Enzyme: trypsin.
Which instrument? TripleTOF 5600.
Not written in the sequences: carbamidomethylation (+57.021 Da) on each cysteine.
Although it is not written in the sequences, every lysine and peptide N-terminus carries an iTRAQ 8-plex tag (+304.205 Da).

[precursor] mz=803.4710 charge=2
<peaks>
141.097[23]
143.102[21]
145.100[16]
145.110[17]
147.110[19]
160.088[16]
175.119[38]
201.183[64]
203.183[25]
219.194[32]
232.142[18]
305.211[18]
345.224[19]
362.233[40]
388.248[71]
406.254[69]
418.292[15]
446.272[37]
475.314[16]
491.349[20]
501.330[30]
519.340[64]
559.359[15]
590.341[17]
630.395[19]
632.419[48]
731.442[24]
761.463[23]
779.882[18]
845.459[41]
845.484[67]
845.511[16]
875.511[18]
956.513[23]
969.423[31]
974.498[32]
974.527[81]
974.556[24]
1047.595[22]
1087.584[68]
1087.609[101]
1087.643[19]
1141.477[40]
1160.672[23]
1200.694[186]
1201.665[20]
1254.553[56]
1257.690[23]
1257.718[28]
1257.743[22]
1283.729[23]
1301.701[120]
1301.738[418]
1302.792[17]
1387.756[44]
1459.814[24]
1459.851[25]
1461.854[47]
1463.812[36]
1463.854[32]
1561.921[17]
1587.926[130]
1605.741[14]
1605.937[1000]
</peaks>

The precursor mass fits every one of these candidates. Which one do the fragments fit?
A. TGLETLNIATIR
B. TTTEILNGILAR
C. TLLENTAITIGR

Select C (TLLENTAITIGR). Totals of matched b and y ions: 3 for A, 3 for B and 18 for C.

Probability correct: 99%
Explained peaks:
ion	m/z
precursor	1605.937
y11	1200.694
y10	1087.609
y9	974.527
b1	406.254
y8	845.484
b2	519.340
b3	632.419
y1	175.119
y4	446.272
b2-H2O	501.330
y7	731.442
b4	761.463
b8	1160.672
y9-H2O	956.513
b7	1047.595
a2	491.349
y3	345.224
y6	630.395
y2	232.142
b5	875.511
whole tag	305.211
y5	559.359